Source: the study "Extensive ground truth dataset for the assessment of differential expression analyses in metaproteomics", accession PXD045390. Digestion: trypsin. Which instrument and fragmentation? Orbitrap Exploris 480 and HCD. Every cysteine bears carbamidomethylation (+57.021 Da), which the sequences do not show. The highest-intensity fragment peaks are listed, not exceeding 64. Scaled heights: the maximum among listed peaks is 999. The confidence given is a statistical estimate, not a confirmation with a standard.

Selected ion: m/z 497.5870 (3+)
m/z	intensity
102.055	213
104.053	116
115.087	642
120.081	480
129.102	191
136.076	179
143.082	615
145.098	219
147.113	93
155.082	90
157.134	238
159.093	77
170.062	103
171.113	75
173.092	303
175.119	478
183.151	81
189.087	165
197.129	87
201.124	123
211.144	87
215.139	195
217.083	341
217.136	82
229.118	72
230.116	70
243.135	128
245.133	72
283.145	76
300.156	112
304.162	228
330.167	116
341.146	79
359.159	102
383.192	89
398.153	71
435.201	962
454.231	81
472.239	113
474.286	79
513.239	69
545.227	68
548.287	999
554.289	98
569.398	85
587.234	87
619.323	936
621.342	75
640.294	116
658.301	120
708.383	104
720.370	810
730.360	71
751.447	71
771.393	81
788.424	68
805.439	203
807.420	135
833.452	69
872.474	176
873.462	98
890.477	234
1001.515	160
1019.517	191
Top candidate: AASEIEGLTALMER 0.99
Molecular formula: C62H107N17O23S; Calculated mass: 1489.7446 Da; Intensity explained: 75%; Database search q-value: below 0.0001; Taxon: Rhizobium johnstonii; Residues whose order the peaks leave open: none
Identified fragments:
102.055	213	immonium E
104.053	116	immonium M
115.087	642	a2
120.081	480	?
129.102	191	?
136.076	179	?
143.082	615	b2
145.098	219	internal TA-CO
147.113	93	?
155.082	90	internal TA-H2O
157.134	238	?
159.093	77	?
170.062	103	?
171.113	75	internal GL
173.092	303	internal TA
175.119	478	y1
183.151	81	?
189.087	165	internal SE-CO
197.129	87	internal LT-H2O
201.124	123	?
211.144	87	?
215.139	195	internal LT
217.083	341	internal SE
217.136	82	internal LM-CO
229.118	72	?
230.116	70	b3
243.135	128	internal EI
245.133	72	internal LM
283.145	76	?
300.156	112	internal IEG
304.162	228	y2
330.167	116	internal SEI
341.146	79	b4-H2O
359.159	102	b4
383.192	89	?
398.153	71	?
435.201	962	y3
454.231	81	b5-H2O
472.239	113	b5
474.286	79	?
513.239	69	?
545.227	68	?
548.287	999	y4
554.289	98	?
569.398	85	?
587.234	87	?
619.323	936	y5
621.342	75	?
640.294	116	b7-H2O
658.301	120	b7
708.383	104	?
720.370	810	y6
730.360	71	?
751.447	71	?
771.393	81	b8
788.424	68	?
805.439	203	?
807.420	135	?
833.452	69	y7
872.474	176	y8-H2O
873.462	98	?
890.477	234	y8
1001.515	160	y9-H2O
1019.517	191	y9